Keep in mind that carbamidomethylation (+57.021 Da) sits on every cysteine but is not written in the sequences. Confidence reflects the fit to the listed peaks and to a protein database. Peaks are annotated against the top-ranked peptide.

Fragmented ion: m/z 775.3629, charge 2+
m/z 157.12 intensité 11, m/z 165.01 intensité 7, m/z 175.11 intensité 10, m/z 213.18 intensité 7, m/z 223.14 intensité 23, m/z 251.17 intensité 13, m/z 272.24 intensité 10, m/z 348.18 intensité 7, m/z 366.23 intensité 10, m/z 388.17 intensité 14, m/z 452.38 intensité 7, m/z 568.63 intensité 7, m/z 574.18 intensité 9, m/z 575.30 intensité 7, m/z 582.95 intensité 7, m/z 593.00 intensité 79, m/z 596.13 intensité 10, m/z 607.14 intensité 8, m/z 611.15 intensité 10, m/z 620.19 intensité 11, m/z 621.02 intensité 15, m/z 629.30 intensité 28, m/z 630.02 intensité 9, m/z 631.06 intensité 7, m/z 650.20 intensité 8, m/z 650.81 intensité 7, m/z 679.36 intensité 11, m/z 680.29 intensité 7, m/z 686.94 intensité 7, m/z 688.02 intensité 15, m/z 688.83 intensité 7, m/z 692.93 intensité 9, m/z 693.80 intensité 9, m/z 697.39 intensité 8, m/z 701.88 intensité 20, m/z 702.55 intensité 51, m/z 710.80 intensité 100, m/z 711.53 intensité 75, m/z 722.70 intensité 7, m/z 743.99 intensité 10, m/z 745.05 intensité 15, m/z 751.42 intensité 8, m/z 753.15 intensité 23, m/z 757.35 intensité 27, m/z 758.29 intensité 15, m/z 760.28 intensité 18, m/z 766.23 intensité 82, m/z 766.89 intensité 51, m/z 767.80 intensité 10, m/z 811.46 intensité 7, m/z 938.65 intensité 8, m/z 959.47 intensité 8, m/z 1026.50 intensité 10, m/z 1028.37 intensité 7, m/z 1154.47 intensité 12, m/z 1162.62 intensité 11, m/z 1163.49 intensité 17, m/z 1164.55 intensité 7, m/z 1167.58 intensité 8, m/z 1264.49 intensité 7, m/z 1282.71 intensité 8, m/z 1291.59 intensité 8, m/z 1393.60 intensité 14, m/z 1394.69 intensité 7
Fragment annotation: 157.12 = y1-H2O, 175.11 = y1, 223.14 = a2, 251.17 = b2, 272.24 = y2, 388.17 = b3, 574.18 = y5, 596.13 = b5, 650.20 = y12^2, 679.36 = b6-H2O, 697.39 = b6, 711.53 = y6, 751.42 = b7-NH3, 766.23 = p-H2O^2, 811.46 = a8, 1162.62 = y11
Sequences that fit: {"HLDAHTAAHSQSPR with a sodium ion in place of a proton (+21.982 Da); the site is not settled": "90%"}
From protein: Isoform 8 of SUN domain-containing protein 1 (SUN1, O94901-9)
Protein's organism: Homo sapiens
Measured neutral mass: 1548.711 Da

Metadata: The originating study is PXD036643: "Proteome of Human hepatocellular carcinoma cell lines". The sample analysed here came from Homo sapiens. Sample conditions: run type: fraction series; strain: HCCLM3; material: cultured cells; health: hepatocellular carcinoma; medium: DMEM with 10% fetal bovine serum; extract: whole-cell lysate tryptic peptides, high-pH reversed-phase fractionated; fraction: 3. Proteolysis: trypsin. These are HCD spectra acquired on Q Exactive HF. The fragment scans are low resolution (about ±0.5 m/z).